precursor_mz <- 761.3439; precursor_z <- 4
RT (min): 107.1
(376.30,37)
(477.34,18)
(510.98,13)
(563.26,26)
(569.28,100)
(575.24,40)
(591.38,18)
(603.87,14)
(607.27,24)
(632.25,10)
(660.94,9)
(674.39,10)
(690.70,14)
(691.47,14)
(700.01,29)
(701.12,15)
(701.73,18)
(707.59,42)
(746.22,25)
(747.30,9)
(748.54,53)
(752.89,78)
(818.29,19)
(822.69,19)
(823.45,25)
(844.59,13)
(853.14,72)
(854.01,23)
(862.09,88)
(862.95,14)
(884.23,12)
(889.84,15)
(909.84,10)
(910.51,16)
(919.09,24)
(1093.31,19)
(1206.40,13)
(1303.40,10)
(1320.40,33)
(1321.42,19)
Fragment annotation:
862.09	y13 2+
853.14	y13-H2O 2+
575.24	b5
376.30	y1
1320.40	b11
700.01	y10 2+
563.26	y8 2+
919.09	y14 2+
1093.31	b9
1321.42	b11 iso1
822.69	b14 2+
818.29	b7
591.38	y3
477.34	y2
603.87	b10 2+
1206.40	b10
1303.40	b11-NH3
660.94	b11 2+
Likeliest peptide: TC[+57.0215]VDVNEC[+57.0215]DLNPNIC[+57.0215]LSGTC[+57.0215]ENTK[+229.1629] (strong, 90%)
Mods: carbamidomethylation on C2, carbamidomethylation on C8, carbamidomethylation on C15, carbamidomethylation on C20 and a TMT 6/10/11-plex tag on K24 | Formula: C118[13C]4H201N34[15N]O47S4 | Monoisotopic mass: 3041.3401 Da | Explained intensity: 48% | Backbone bonds with an ion: 10 of 23 | Measured neutral mass: 3041.346 Da | Residues whose order the peaks leave open: T1-V5, N6-E7, C8-D9, P12-I14, C15-L16, S17-E21

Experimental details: Sample: Homo sapiens. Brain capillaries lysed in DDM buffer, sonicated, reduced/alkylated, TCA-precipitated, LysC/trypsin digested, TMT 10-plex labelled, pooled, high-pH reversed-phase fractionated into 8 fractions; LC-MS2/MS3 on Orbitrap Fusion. enzyme=trypsin. Acquisition details: instrument Orbitrap Fusion, fragmentation CID. Fragment m/z values are accurate only to about 0.5.